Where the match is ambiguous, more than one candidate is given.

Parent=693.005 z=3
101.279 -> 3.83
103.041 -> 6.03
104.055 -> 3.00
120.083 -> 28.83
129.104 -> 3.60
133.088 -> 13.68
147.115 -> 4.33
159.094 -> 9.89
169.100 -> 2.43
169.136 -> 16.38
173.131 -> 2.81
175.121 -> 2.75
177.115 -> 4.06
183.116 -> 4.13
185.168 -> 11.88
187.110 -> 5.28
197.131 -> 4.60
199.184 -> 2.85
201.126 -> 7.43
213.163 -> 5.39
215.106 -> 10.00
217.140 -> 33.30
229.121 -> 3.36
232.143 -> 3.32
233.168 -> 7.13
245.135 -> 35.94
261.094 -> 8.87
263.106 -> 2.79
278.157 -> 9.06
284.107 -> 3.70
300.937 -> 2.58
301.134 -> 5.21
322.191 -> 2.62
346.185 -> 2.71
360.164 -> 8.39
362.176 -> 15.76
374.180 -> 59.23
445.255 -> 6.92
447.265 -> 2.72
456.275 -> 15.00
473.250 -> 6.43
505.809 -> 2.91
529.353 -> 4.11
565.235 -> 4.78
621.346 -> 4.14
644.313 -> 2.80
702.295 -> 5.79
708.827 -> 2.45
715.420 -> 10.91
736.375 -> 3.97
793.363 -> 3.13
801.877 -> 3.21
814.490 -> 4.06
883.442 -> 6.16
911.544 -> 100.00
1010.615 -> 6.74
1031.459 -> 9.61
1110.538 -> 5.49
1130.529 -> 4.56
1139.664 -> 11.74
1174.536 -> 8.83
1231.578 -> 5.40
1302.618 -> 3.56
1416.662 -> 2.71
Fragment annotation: {"147.115": "y1", "278.157": "y2", "565.235": "y5", "702.295": "y6", "1031.459": "y9", "1130.529": "y10", "1231.578": "y11", "1302.618": "y12", "1416.662": "y13", "801.877": "y14^2+", "215.106": "b2", "362.176": "b3", "129.104": "y1-H2O", "793.363": "y14-NH3^2+", "187.110": "a2", "104.055": "imm M", "120.083": "imm F", "159.094": "imm W"}
Sequence: VDFIWNATVSEIHGDDMK (0.99)
Molecular formula: C92H137N23O30S
Bonds covered: 12 of 17
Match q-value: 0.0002
Organism: Carnobacterium divergens
Precursor neutral mass: 2075.993 Da
Order not shown by the fragments: V1-D2, S10-I12, G14-D16
Probable co-eluting peptide: IMEVPVGEALIGR (2+), giving y1 175.121, y2 232.143, b2 245.135, b3 374.180, b4 473.250, y5 529.353, y7 715.420, y8 814.490, y9 911.544, y10 1010.615, y11 1139.664

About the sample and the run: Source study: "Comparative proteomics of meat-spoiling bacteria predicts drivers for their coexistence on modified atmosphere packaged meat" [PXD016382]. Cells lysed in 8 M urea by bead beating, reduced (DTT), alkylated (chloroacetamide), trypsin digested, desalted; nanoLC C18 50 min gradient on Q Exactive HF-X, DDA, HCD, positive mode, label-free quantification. Recorded for this sample: material: bacterial cells; medium: meat simulation medium; time: exponential growth phase. Cleavage enzyme: trypsin. Setup: Q Exactive HF-X, HCD.